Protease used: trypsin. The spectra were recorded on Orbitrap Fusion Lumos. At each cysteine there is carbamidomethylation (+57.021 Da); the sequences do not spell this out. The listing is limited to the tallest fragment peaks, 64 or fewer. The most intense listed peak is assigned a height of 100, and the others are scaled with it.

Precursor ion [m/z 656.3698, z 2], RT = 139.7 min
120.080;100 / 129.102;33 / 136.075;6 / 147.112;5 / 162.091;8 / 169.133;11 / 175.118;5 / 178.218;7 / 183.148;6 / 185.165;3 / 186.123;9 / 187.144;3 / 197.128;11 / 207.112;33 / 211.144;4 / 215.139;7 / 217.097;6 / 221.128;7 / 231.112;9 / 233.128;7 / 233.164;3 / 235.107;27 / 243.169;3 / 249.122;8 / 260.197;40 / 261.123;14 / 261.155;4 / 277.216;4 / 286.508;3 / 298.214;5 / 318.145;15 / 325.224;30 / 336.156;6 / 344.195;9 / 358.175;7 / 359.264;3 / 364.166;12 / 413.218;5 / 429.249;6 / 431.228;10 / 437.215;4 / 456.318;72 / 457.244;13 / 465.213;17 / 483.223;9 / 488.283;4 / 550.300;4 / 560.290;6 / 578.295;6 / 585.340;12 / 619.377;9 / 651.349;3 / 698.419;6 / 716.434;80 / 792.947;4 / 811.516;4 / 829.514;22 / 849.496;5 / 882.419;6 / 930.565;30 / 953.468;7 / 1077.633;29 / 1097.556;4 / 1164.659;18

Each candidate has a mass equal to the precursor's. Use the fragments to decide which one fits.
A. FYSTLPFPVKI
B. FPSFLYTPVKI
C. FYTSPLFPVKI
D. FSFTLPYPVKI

Final answer: D, FSFTLPYPVKI. Matched b and y ions stand at 5 for A, 5 for B, 5 for C and 12 for D.

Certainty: 99%
Marked peaks:
- 120.080: Imm-F
- 136.075: Imm-Y
- 169.133: int(PV-CO)
- 183.148: int(LP-CO)
- 187.144: int(TL-CO)
- 197.128: int(PV)
- 207.112: a2
- 211.144: int(LP)
- 215.139: int(TL)
- 217.097: b2-H2O
- 221.128: int(FT-CO)
- 231.112: int(FT-H2O)
- 233.128: int(PY-CO)
- 235.107: b2
- 243.169: y2-NH3
- 249.122: int(FT)
- 260.197: y2
- 261.123: int(PY)
- 318.145: int(SFT-H2O)
- 325.224: int(PVK)
- 336.156: int(SFT)
- 358.175: int(PYP)
- 359.264: y3
- 364.166: b3-H2O
- 456.318: y4
- 457.244: int(PYPV)
- 465.213: b4-H2O
- 483.223: b4
- 488.283: int(YPVK)
- 578.295: b5-H2O
- 585.340: int(PYPVK)
- 619.377: y5
- 716.434: y6
- 829.514: y7
- 930.565: y8
- 953.468: b8
- 1077.633: y9
- 1164.659: y10